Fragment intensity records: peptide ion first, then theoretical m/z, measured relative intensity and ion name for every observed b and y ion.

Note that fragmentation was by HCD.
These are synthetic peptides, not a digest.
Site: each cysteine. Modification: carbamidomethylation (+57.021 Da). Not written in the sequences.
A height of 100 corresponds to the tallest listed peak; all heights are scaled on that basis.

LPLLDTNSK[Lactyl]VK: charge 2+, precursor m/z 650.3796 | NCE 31
147.113 54 y1
211.144 100 b2
246.181 10 y2
324.228 46 b3
437.312 7 b4
533.329 13 y4
552.339 2 b5
593.838 83 y10²⁺
647.372 12 y5
653.387 5 b6
748.420 38 y6
863.447 79 y7
976.531 48 y8
1089.615 19 y9
1153.646 4 b10
1186.668 10 y10

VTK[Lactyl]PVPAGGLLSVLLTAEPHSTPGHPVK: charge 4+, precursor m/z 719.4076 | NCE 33
147.113 22 y1
201.123 12 b2
246.181 6 y2
343.234 59 y3
347.710 4 b6²⁺
383.229 50 b7²⁺
401.239 17 b3
411.740 20 b8²⁺
440.250 14 b9²⁺
480.257 16 y9²⁺
496.792 13 b10²⁺
498.292 11 b4
528.783 57 y10²⁺
553.334 7 b11²⁺
593.304 7 y11²⁺
597.361 58 b5
628.823 13 y12²⁺
634.367 46 y6
679.347 41 y13²⁺
735.415 12 y7
735.889 52 y14²⁺
760.090 13 y23³⁺
765.451 10 b7
792.431 44 y15²⁺
822.447 17 y8
841.965 10 y16²⁺
879.493 81 b9
885.481 46 y17²⁺
942.023 15 y18²⁺
959.506 9 y9
992.578 48 b10
1056.558 100 y10
1185.601 10 y11
1256.638 18 y12
1357.686 22 y13
1470.770 12 y14

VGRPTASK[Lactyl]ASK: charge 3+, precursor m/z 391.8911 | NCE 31
147.113 9 y1
157.103 3 b3²⁺
205.629 1 b4²⁺
234.145 11 y2
256.153 2 b5²⁺
291.672 2 b6²⁺
296.669 4 y5²⁺
305.182 12 y3
313.198 3 b3
332.187 1 y6²⁺
335.188 1 b7²⁺
410.251 1 b4
431.237 2 y8²⁺
435.246 1 b8²⁺
470.764 1 b9²⁺
505.298 5 y4
509.288 4 y9²⁺
511.299 5 b5
514.280 1 b10²⁺
537.799 100 y10²⁺
582.336 5 b6
592.330 14 y5
663.367 4 y6
669.368 2 b7
764.415 1 y7
861.468 3 y8
869.484 1 b8
940.521 1 b9

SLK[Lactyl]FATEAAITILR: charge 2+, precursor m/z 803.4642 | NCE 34
175.119 22 y1
201.123 11 b2
288.203 6 y2
401.239 54 b3
401.287 5 y3
502.335 15 y4
548.308 4 b4
615.419 8 y5
619.345 1 b5
686.456 16 y6
703.406 1 y12²⁺
757.493 28 y7
886.536 22 y8
920.472 2 b8
987.583 62 y9
1058.620 84 y10
1205.689 100 y11
1405.805 12 y12

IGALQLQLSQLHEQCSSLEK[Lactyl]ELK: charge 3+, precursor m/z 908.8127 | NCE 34
147.113 34 y1
171.113 52 b2
242.150 100 b3
260.197 31 y2
355.234 17 b4
483.293 19 b5
589.356 18 y4
780.431 9 b14²⁺

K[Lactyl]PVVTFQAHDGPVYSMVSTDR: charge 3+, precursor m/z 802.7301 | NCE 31
175.119 100 y1
290.146 11 y2
298.176 21 b2
391.194 1 y3
397.245 43 b3
478.226 11 y4
496.313 2 b4
540.795 1 b9²⁺
577.294 1 y5
597.361 1 b5
598.309 4 b10²⁺
626.820 22 b11²⁺
663.803 2 y12²⁺
675.346 3 b12²⁺
724.880 14 b13²⁺
732.333 6 y13²⁺
767.851 3 y14²⁺
795.367 18 y7
905.415 17 y16²⁺
915.448 4 b16²⁺
943.525 6 b8
955.939 20 y17²⁺
958.430 9 y8
1005.473 36 y18²⁺
1008.498 1 b18²⁺
1055.007 27 y19²⁺
1057.498 9 y9
1103.533 11 y20²⁺
1154.551 7 y10
1211.573 6 y11
1326.599 8 y12
1463.658 10 y13
1534.695 1 y14

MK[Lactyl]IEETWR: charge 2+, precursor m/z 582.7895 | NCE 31
175.119 51 y1
332.164 51 b2
361.198 8 y2
445.248 9 b3
462.246 13 y3
517.269 8 y7²⁺
591.289 19 y4
720.331 50 y5
833.415 100 y6
1033.531 16 y7

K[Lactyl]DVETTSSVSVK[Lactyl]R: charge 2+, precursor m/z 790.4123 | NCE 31
175.119 78 y1
316.150 100 b2
375.235 13 y2
415.219 71 b3
417.198 8 b7²⁺
468.261 4 y8²⁺
474.303 11 y3
518.785 4 y9²⁺
544.261 65 b4
561.336 59 y4
583.307 7 y10²⁺
645.309 6 b5
703.357 4 b12²⁺
747.436 16 y6
834.468 28 y7
920.421 6 b8
935.516 33 y8
1036.563 43 y9
1106.521 2 b10
1165.606 44 y10
1264.674 12 y11
1379.701 22 y12
1405.706 4 b12

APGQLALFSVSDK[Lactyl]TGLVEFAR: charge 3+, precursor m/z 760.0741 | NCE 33
169.097 4 b2
175.119 14 y1
226.119 1 b3
246.156 8 y2
311.171 1 y5²⁺
354.177 8 b4
393.224 20 y3
396.224 11 y7²⁺
467.261 19 b5
522.267 41 y4
538.298 14 b6
546.806 1 y9²⁺
621.336 48 y5
651.382 22 b7
734.420 20 y6
744.391 1 b14²⁺
772.901 1 b15²⁺
791.441 100 y7
798.451 14 b8
885.483 7 b9
892.489 84 y8
984.551 9 b10
1071.583 2 b11
1092.605 15 y9
1186.610 10 b12
1207.632 15 y10
1294.664 21 y11
1393.732 1 y12
1480.764 1 y13
1544.796 1 b15

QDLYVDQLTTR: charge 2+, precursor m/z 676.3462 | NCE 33
175.119 76 y1
244.093 63 b2
357.177 8 b3
520.240 40 b4
619.309 13 b5
733.384 100 y6
832.452 66 y7